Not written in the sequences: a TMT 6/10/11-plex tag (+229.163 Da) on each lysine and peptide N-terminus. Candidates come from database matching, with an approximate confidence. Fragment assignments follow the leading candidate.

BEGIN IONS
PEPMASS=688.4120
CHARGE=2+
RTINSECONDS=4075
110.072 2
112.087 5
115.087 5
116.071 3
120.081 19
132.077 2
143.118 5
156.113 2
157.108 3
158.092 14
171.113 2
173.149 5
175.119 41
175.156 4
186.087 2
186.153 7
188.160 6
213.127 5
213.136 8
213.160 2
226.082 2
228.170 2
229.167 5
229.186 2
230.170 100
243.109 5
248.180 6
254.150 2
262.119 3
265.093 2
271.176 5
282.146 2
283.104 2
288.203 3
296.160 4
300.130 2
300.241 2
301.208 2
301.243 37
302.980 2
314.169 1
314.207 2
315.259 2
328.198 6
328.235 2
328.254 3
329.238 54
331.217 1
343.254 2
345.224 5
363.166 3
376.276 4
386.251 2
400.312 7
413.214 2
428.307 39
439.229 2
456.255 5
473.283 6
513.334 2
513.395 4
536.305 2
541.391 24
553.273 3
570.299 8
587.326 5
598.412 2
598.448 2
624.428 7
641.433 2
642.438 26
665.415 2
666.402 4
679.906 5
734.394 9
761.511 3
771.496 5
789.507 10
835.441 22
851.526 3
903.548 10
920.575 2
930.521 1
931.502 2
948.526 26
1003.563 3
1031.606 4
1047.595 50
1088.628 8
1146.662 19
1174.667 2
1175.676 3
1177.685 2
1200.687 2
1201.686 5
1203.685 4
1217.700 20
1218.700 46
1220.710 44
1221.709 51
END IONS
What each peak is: 175.12 = y1 +R, 288.20 = y2 +L, 345.22 = y3 +G, 473.28 = y4 +Q, 587.33 = y5 +N, 734.39 = y6 +F, 835.44 = y7 +T, 948.53 = y8 +I, 1047.60 = y9 +V, 329.24 = b1 +V, 428.31 = b2 +V, 541.39 = b3 +I, 642.44 = b4 +T, 789.51 = b5 +F, 903.55 = b6 +N, 1031.61 = b7 +Q, 1088.63 = b8 +G, 157.11 = y1-H2O, 158.09 = y1-NH3, 271.18 = y2-NH3, 328.20 = y3-NH3, 456.26 = y4-NH3, 570.30 = y5-NH3, 930.52 = y8-H2O, 931.50 = y8-NH3, 624.43 = b4-H2O, 771.50 = b5-H2O, 301.24 = a1, 400.31 = a2, 513.40 = a3, 761.51 = a5, 679.91 = precursor-NH3^2+, 143.12 = GL-CO internal, 171.11 = GL internal, 186.09 = QG internal, 213.16 = VI internal, 243.11 = NQ internal, 262.12 = FN internal, 300.13 = NQG internal, 314.21 = VIT internal, 363.17 = TFN internal, 413.21 = NQGL internal, 112.09 = imm R-NH3, 120.08 = imm F, 230.17 = tag ion
Call: VVITFNQGLR
Estimated confidence: 99%
Could also be: none in contention
Molecular formula: C60[13C]4H107N16[15N]O16
Calculated mass: 1374.8186 Da
Matched intensity: 65%
Bond coverage: 9 of 9
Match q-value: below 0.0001
Protein match: Acetyl-coenzyme A synthetase (ACSS1, A0A3Q2GZH4)
Location: 213-222
Taxon: Equus caballus
Order taken from the database: none

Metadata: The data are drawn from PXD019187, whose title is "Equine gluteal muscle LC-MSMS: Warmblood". The sample under study is from Equus caballus. Experimental condition: strain: Warmblood; material: gluteus medius muscle; mixed groups: myofibrillar myopathy and control horses in one TMT10 set; extract: RIPA buffer protein extract, tryptic peptides. Cleavage enzyme: trypsin. MS instrument: Q Exactive HF.